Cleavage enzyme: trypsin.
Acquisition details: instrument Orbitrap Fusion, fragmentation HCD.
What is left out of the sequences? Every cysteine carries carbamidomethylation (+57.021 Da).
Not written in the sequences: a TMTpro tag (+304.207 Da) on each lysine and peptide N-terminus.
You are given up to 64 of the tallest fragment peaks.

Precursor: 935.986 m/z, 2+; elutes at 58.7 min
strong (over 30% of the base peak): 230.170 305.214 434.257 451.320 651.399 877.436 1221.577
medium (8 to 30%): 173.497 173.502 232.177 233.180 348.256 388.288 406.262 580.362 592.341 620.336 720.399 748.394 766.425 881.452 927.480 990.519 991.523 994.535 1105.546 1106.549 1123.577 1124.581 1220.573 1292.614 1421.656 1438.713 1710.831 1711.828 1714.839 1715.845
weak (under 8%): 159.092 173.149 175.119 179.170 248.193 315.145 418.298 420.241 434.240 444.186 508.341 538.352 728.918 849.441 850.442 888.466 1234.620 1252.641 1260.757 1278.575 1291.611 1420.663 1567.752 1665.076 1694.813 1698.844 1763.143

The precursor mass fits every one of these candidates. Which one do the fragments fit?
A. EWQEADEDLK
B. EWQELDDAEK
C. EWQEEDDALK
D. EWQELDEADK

Select B (EWQELDDAEK). Matches among the b and y ions: 8 for A, 16 for B, 8 for C and 12 for D.

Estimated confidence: very high, 99%
Ion assignments: 159.092: immonium W, 305.214: whole tag, 315.145: int(WQ), 406.262: a1, 434.257: b1, 444.186: int(WQE), 451.320: y1, 580.362: y2, 592.341: a2, 620.336: b2, 651.399: y3, 720.399: a3, 748.394: b3, 766.425: y4, 849.441: a4, 877.436: b4, 881.452: y5, 927.480: precursor-NH3²⁺, 990.519: b5, 994.535: y6, 1105.546: b6, 1106.549: y7-NH3, 1123.577: y7, 1124.581: y7 13C, 1220.573: b7, 1234.620: y8-NH3, 1291.611: b8, 1292.614: b8 13C, 1420.663: b9